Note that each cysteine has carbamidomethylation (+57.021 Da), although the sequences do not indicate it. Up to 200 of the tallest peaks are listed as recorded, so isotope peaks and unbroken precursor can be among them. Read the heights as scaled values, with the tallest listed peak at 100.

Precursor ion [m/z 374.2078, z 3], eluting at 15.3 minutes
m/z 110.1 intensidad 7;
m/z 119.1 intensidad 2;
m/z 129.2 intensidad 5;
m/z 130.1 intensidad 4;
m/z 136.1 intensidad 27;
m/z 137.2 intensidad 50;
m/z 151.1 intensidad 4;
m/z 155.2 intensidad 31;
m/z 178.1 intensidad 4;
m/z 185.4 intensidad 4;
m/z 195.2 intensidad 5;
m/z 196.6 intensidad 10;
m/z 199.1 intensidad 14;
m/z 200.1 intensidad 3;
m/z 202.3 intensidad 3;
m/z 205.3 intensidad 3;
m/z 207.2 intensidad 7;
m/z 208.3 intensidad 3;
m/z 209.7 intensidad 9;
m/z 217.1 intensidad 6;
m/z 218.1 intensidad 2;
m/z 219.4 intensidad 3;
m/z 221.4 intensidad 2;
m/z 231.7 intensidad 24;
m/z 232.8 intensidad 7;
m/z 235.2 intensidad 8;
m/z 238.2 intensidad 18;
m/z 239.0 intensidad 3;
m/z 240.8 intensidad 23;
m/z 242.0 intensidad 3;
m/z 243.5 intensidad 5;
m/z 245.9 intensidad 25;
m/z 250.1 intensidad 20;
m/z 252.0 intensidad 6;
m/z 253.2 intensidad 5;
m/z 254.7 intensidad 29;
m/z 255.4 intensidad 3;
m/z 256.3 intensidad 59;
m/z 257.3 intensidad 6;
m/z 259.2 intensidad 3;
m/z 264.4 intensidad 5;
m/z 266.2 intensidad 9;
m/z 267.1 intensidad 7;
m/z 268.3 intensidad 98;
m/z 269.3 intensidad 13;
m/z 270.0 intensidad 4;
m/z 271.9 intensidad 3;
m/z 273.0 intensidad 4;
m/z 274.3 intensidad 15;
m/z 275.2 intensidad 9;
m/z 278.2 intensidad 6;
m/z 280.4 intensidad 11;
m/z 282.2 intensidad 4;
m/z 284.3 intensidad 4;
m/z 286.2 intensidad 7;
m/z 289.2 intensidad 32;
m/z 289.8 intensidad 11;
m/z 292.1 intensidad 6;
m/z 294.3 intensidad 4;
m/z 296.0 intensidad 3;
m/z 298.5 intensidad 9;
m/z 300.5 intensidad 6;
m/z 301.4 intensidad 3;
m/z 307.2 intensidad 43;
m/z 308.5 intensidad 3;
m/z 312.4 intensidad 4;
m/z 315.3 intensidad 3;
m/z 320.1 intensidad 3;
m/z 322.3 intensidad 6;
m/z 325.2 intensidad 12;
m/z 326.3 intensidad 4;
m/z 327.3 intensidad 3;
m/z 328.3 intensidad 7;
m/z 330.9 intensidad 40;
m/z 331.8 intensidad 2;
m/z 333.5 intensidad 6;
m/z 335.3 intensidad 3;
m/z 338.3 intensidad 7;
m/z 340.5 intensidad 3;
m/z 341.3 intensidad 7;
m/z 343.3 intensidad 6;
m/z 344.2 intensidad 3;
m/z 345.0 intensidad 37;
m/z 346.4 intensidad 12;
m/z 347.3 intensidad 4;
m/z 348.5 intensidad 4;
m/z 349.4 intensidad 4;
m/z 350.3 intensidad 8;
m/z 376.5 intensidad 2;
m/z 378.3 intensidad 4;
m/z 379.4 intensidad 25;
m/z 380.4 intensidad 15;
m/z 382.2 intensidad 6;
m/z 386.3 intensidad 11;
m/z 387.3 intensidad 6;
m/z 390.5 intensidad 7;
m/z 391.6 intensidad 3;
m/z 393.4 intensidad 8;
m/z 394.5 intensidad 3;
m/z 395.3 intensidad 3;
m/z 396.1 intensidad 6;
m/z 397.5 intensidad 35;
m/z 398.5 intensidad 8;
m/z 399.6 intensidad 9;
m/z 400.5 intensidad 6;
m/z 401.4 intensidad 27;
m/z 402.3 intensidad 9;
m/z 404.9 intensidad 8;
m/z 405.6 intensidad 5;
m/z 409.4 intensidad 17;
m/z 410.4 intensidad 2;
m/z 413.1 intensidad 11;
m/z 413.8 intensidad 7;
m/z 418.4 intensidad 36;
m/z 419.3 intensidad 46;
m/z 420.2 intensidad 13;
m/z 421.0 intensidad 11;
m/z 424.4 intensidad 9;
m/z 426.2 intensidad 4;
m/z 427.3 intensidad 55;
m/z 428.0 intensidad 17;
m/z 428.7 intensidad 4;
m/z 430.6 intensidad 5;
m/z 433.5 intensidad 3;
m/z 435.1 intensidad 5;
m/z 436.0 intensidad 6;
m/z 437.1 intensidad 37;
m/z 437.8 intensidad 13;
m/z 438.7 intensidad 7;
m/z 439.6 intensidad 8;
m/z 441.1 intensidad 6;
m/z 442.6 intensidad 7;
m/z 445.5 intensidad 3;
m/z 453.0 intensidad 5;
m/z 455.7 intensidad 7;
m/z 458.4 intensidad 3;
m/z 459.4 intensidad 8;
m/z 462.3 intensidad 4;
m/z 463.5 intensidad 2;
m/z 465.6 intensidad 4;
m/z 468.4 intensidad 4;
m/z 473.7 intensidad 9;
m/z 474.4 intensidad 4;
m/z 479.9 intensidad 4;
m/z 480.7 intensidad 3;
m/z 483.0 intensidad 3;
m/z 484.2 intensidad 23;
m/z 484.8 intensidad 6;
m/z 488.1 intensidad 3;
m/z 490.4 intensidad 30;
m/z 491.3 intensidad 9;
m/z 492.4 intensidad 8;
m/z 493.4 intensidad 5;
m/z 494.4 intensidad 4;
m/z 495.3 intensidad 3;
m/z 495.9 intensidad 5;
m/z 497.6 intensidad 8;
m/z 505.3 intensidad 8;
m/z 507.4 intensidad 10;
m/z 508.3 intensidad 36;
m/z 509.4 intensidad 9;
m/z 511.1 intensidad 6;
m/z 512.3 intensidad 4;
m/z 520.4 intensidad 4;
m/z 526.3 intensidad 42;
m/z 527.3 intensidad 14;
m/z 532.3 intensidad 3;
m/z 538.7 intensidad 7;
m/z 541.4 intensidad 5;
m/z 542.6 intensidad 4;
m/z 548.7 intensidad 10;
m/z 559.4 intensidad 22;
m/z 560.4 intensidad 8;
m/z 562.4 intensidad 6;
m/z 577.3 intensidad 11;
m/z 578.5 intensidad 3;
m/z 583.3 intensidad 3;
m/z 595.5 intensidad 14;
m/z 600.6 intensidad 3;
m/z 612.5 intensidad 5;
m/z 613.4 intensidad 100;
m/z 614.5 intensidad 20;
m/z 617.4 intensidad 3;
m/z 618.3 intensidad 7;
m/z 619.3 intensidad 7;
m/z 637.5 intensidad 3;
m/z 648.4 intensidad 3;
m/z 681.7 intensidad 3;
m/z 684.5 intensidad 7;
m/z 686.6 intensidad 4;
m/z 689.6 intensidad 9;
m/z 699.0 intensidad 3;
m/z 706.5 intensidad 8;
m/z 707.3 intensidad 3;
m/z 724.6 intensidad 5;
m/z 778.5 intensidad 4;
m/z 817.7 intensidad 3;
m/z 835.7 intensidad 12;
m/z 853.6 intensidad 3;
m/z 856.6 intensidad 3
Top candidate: K(+8.01)HYASEEIK(+8.01)
Certainty: confident
Formula: C37[13C]12H77N9[15N]4O16
Monoisotopic mass: 1119.5895 Da
Precursor error: +10.7 ppm
Cleavages seen: 7 of 8
Residues whose order the peaks leave open: K1-H2
Fragment ions: 110.1 -> immonium H, 136.1 -> immonium Y, 137.2 -> y1-H2O, 155.2 -> y1, 254.7 -> b4++ or y4-H2O++, 256.3 -> b2-H2O, 268.3 -> y2, 274.3 -> b2, 298.5 -> b5++ or y5-H2O++, 307.2 -> y5++, 397.5 -> y3, 398.5 -> y3 isotope, 409.4 -> a3, 418.4 -> b7-H2O++, 424.4 -> y7++, 427.3 -> b7++, 484.2 -> b8++ or y8-H2O++, 508.3 -> b4, 509.4 -> b4 isotope, 526.3 -> y4, 527.3 -> y4 isotope, 595.5 -> b5, 613.4 -> y5, 614.5 -> y5 isotope, 684.5 -> y6

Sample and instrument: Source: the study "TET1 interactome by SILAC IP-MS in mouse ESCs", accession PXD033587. Origin (species): Mus musculus. Sample details: material: embryonic stem cells; silac mix: empty vector IP (light) vs Tet1 FLAG IP (heavy). The digest was prepared with trypsin. Fragmentation by CID; spectra measured on LTQ Orbitrap Velos. The fragment scans are low resolution (about ±0.5 m/z).